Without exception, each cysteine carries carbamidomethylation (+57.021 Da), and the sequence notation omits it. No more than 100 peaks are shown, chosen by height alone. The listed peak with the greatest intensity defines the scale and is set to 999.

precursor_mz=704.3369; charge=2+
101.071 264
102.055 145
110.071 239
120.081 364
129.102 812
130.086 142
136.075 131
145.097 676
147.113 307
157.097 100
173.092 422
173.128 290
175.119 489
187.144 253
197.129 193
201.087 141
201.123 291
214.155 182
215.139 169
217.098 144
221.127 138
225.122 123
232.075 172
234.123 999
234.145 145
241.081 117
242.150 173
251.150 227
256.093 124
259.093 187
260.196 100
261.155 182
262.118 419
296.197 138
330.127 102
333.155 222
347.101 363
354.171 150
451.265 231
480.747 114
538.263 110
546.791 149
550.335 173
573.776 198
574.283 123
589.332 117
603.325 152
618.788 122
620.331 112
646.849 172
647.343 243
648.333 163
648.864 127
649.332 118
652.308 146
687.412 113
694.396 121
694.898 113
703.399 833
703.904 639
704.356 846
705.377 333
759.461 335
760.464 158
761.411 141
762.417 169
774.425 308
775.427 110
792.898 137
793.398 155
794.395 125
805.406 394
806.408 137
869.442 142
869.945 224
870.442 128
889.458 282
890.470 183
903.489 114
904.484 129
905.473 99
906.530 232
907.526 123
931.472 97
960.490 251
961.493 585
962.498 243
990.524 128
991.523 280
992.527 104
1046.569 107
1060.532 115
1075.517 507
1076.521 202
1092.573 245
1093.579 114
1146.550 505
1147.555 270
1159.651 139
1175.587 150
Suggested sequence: NFADADSHVYIR
Conf.: almost certain, 99%
Modifications: none | Formula: C62H90N18O20 | Precursor mass error: +1.0 ppm | Intensity explained: 27% | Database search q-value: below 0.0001 | Residues the ladder does not order: N1-F2, S7-H8, Y10-I11
Fragment matches:
m/z 175.119: y1
m/z 451.265: y3
m/z 550.335: y4
m/z 774.425: y6
m/z 889.458: y7
m/z 960.490: y8
m/z 480.747: y8(2+)
m/z 1075.517: y9
m/z 538.263: y9(2+)
m/z 1146.550: y10
m/z 573.776: y10(2+)
m/z 262.118: b2
m/z 333.155: b3
m/z 234.123: a2
m/z 110.071: immonium H
m/z 120.081: immonium F
m/z 136.075: immonium Y
m/z 574.283: y10(2+) M+1
m/z 775.427: y6 M+1
m/z 1076.521: y9 M+1
m/z 1147.555: y10 M+1

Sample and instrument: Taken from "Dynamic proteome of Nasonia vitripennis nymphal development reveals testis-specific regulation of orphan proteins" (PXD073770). In terms of species, the sample is from Nasonia vitripennis. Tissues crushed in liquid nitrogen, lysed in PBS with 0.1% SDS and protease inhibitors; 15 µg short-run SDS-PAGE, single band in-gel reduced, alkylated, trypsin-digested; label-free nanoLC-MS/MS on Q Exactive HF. Protease for the digest: trypsin. Measurements were performed with Q Exactive HF as the instrument.